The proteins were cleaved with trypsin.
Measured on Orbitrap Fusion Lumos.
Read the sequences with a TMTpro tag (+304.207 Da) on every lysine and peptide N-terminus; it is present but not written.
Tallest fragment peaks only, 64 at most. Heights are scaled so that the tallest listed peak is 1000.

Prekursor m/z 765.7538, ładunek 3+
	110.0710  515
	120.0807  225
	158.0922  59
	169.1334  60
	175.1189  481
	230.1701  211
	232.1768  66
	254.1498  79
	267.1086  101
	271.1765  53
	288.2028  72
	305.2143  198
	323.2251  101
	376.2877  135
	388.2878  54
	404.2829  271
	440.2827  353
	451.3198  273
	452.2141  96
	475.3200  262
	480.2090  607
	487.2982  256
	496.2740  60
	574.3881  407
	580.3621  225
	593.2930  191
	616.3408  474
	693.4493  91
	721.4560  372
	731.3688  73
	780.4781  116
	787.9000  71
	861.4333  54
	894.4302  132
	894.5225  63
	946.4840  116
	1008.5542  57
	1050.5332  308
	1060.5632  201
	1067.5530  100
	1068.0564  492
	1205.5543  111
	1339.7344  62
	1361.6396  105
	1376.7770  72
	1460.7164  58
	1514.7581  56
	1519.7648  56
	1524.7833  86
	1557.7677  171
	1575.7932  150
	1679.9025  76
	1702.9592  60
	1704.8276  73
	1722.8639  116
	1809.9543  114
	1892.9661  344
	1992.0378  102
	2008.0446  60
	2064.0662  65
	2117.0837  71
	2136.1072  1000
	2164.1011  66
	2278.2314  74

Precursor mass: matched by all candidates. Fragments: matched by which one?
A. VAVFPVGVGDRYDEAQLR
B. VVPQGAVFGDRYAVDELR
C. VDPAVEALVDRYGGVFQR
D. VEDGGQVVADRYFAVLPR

Answer: A
Matched b and y fragment ions: 16 for A, 5 for B, 4 for C and 3 for D.

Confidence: 0.99
Interpreted peaks: y(1) (175.1189), y(5) (616.3408), b(3) (574.3881), b(4) (721.4560), y(8) (1050.5332), b(1) (404.2829), b(2) (475.3200), y(4) (487.2982), imm(F) (120.0807), tag ion (305.2143), y(14)-17 (1557.7677), a(1) (376.2877), y(7) (894.4302), y(17)(2+) (946.4840), y(10)-17 (1205.5543), y(12)-17 (1361.6396), int(PVG) (254.1498), b(13) (1679.9025), y(6) (731.3688), y(15)-17 (1704.8276), y(2) (288.2028), y(14)(2+) (787.9000), b(16) (2008.0446), y(1)-17 (158.0922), y(13)-17 (1460.7164), y(15)(2+) (861.4333), y(2)-17 (271.1765)